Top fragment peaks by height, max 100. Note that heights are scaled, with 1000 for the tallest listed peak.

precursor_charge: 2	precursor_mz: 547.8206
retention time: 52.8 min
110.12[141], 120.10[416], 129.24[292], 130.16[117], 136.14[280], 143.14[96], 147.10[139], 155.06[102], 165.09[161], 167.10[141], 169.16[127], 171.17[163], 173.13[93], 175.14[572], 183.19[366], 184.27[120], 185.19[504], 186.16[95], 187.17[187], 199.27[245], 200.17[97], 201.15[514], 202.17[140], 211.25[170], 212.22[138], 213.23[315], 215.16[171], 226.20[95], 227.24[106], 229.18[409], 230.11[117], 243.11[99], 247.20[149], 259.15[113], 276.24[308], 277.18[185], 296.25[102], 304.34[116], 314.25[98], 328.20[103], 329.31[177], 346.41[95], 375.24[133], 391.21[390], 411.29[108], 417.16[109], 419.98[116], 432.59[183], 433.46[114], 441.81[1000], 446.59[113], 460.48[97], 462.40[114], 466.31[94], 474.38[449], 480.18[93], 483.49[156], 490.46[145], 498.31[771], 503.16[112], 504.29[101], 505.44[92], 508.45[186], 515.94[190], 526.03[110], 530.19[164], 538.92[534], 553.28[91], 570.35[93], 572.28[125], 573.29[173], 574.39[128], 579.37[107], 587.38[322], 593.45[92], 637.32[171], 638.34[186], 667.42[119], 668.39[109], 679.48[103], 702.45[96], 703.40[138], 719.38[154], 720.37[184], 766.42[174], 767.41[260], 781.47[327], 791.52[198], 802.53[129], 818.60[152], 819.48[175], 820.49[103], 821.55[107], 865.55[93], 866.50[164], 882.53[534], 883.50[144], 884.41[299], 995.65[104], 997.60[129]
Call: VLTH[Carbamidomethyl]LGLER, probability 0.90
Monoisotopic mass: 1093.6244 Da; Error: +2.1 ppm; Share of listed intensity explained: 34%; Cleavages seen: 7 of 8; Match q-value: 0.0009; Precursor neutral mass: 1093.627 Da; Stretches of unproven order: G6-L7
Peak labels: 175.14 = y1; 185.19 = a2; 213.23 = b2; 296.25 = b3-H2O; 304.34 = y2; 314.25 = b3; 391.21 = y6 2+; 441.81 = y7 2+; 474.38 = y4; 498.31 = y8 2+; 538.92 = precursor-H2O 2+; 570.35 = y5-NH3; 587.38 = y5; 781.47 = y6; 791.52 = b7; 882.53 = y7; 883.50 = y7 isotope; 995.65 = y8

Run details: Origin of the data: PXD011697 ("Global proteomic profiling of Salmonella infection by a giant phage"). Source organism: Salmonella phage SPN3US. The study asks whether mass spectrometry can characterise the proteome of the giant Salmonella phage SPN3US during liquid infection of Salmonella Typhimurium. Cultures were infected with phage or mock-infected with buffer and sampled at several time points after infection. Whole-cell proteins were separated by SDS-PAGE and each lane was cut into slices for LC-MS/MS. Sample conditions: material: cells; medium: M9CA medium with glucose. Peptides were produced with trypsin as the protease. Data were collected on Orbitrap Fusion Lumos. Fragment m/z values are accurate only to about 0.5.